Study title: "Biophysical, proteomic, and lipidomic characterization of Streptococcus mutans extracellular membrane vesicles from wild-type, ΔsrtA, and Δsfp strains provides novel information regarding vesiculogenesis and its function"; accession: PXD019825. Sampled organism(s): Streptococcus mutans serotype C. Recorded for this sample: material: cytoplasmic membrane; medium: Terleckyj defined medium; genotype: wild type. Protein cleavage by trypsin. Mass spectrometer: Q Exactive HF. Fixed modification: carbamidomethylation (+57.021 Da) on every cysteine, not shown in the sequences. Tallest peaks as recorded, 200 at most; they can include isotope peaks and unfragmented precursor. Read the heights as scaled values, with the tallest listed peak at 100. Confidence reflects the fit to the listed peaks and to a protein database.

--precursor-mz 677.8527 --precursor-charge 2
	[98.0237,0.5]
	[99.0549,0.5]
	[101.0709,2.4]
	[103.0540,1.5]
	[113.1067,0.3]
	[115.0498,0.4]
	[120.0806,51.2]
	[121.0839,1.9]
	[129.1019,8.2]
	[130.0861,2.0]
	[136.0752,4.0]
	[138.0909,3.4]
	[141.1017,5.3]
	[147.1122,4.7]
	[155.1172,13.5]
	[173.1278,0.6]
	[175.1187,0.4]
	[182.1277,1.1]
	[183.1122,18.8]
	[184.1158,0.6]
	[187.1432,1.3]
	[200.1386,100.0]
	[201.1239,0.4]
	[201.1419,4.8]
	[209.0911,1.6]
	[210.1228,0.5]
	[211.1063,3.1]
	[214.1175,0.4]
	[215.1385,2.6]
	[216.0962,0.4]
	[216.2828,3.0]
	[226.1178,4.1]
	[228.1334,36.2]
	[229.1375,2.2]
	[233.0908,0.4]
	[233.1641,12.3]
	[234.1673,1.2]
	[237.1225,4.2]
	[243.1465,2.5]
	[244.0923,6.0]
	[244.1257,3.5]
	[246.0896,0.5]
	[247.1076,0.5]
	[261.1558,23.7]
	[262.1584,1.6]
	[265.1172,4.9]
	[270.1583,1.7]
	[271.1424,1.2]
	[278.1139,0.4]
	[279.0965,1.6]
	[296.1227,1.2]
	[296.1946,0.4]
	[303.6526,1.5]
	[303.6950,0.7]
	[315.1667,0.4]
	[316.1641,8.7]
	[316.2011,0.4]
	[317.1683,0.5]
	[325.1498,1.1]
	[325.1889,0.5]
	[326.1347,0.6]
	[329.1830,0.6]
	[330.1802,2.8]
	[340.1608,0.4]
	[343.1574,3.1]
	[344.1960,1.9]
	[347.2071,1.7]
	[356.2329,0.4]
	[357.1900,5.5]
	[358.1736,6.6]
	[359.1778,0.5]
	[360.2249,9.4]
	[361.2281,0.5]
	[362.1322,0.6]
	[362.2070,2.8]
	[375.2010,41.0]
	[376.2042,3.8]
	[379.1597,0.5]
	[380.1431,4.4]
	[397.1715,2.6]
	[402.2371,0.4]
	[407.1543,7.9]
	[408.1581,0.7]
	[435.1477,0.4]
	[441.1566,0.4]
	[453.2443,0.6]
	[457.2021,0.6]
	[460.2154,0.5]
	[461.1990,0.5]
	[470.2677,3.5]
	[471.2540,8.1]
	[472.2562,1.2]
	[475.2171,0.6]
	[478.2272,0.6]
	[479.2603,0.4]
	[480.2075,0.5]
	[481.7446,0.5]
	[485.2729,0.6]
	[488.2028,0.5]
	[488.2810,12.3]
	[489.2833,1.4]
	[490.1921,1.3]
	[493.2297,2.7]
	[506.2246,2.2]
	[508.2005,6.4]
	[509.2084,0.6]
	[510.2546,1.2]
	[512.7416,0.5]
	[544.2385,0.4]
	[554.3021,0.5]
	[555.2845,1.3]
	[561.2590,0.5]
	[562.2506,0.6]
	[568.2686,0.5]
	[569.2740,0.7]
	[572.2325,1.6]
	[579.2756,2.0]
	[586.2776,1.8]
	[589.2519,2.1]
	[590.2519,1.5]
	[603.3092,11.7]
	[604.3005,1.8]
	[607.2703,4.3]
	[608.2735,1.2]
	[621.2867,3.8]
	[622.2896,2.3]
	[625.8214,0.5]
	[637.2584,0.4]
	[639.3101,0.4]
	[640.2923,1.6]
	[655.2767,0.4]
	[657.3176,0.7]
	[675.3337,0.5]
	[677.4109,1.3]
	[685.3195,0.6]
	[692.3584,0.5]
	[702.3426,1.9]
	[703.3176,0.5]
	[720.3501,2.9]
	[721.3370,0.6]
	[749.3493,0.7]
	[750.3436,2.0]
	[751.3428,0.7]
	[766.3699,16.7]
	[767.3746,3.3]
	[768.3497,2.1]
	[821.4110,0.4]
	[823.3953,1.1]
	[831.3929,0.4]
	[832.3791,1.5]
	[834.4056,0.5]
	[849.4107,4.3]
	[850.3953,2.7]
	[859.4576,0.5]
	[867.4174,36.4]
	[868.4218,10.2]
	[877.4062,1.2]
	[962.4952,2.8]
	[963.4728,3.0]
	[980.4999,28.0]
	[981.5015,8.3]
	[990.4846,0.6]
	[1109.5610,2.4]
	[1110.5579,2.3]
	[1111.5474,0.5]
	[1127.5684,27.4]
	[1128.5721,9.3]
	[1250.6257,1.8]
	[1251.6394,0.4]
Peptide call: NLFLTYDQVNK
Posterior probability: 0.99
Could also be: none in contention
Molecular formula: C62H95N15O19 | Theoretical neutral mass: 1353.6929 Da | Mass error: -1.5 ppm | Intensity explained: 79% | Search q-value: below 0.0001 | Protein: NAD-dependent succinate-semialdehyde dehydrogenase (IGS65_007430, A0AAX1K196) | Position in protein: 183-193 | Taxon: Streptococcus mutans | Residues whose order the peaks leave open: N1-L2
Ions assigned: 101.07 imm(Q) | 120.08 imm(F) | 121.08 imm(F) isotope | 129.10 y1-H2O | 130.09 y1-NH3 | 136.08 imm(Y) | 147.11 y1 | 187.14 int. LT-CO | 200.14 a2 | 201.14 a2 isotope | 210.12 b2-H2O | 211.11 b2-NH3 | 214.12 int. VN | 215.14 int. LT | 216.10 int. DQ-CO | 228.13 b2 | 229.14 b2 isotope | 237.12 int. TY-CO | 243.15 y2-H2O | 244.09 int. DQ | 244.13 y2-NH3 | 247.11 int. TY-H2O | 261.16 y2 | 262.16 y2 isotope | 265.12 int. TY | 279.10 int. YD | 343.16 int. DQV | 344.20 int. FLT-H2O | 347.21 a3 | 357.19 b3-H2O | 358.17 b3-NH3 | 359.18 b3-NH3 isotope | 360.22 y3 | 361.23 y3 isotope | 362.13 int. TYD-H2O | 362.21 int. FLT | 375.20 b3 | 376.20 b3 isotope | 380.14 int. TYD | 407.15 int. YDQ | 408.16 int. YDQ isotope | 457.20 int. DQVN | 470.27 y4-H2O | 471.25 b4-NH3 | 472.26 b4-NH3 isotope | 481.74 y8-H2O 2+ | 488.28 b4 | 489.28 b4 isotope | 493.23 int. LTYD | 506.22 int. YDQV | 508.20 int. TYDQ | 509.21 int. TYDQ isotope | 555.28 y9-H2O 2+ | 586.28 y5-NH3 | 603.31 y5 | 749.35 y6-NH3 | 766.37 y6 | 767.37 y6 isotope | 849.41 b7-H2O | 850.40 b7-NH3 | 867.42 b7 | 868.42 b7 isotope | 962.50 y8-H2O | 963.47 y8-NH3 | 980.50 y8 | 981.50 y8 isotope | 1109.56 y9-H2O | 1110.56 y9-H2O isotope | 1127.57 y9 | 1128.57 y9 isotope